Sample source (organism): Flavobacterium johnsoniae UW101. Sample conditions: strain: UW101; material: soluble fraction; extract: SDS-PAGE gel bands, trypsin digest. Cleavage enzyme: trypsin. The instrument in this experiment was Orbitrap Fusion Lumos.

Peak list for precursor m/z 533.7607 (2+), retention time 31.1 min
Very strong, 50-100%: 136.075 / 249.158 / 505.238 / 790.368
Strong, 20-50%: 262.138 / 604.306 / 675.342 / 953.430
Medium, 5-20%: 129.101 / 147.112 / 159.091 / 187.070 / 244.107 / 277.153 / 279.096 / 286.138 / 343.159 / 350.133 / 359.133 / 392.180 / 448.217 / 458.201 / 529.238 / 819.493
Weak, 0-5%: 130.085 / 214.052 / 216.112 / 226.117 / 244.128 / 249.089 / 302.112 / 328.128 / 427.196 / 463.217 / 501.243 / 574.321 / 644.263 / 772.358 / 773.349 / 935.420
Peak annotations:
147.112	y1 +K
262.138	y2 +D
448.217	y3 +W
505.238	y4 +G
604.306	y5 +V
675.342	y6 +A
790.368	y7 +D
953.430	y8 +Y
277.153	b2 +LY
392.180	b3 +D
463.217	b4 +A
129.101	y1-H2O
130.085	y1-NH3
244.128	y2-H2O
772.358	y7-H2O
773.349	y7-NH3
935.420	y8-H2O
249.158	a2
187.070	internal-DA
216.112	internal-GW-CO
244.107	internal-GW
279.096	internal-YD
286.138	internal-DAV
302.112	internal-WD
343.159	internal-DAVG
350.133	internal-YDA
359.133	internal-GWD
458.201	internal-VGWD
136.075	immonium Y
159.091	immonium W
Putative peptide: LYDAVGWDK, secure, 99%
PTMs: none | Mass error: -5.9 ppm | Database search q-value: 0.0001 | Stretches of unproven order: none